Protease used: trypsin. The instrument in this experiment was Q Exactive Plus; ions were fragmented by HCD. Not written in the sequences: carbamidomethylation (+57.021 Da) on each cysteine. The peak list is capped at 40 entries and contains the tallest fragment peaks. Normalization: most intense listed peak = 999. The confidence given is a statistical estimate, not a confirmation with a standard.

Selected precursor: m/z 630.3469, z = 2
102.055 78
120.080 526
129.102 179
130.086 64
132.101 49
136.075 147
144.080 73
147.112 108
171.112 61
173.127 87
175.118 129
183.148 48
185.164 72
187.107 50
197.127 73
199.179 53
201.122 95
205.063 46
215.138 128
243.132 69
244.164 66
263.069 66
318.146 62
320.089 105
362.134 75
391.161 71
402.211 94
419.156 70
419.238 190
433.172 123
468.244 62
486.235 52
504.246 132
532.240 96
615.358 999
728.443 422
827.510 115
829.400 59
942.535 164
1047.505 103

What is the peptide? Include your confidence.
LGM(ox)N(deam)VIPVPFR, near certain, 99%

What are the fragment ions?
120.080 (imm. F) | 171.112 (b2) | 175.118 (y1) | 197.127 (int. PV) | 205.063 (int. GM(ox)) | 263.069 (int. M(ox)N(deam)) | 318.146 (b3) | 320.089 (int. GM(ox)N(deam)) | 362.134 (int. M(ox)N(deam)V) | 402.211 (y3-NH3) | 419.156 (int. GM(ox)N(deam)V) | 419.238 (y3) | 433.172 (b4) | 468.244 (b5-CH4SO) | 504.246 (a5) | 532.240 (b5) | 615.358 (y5) | 728.443 (y6) | 827.510 (y7) | 942.535 (y8)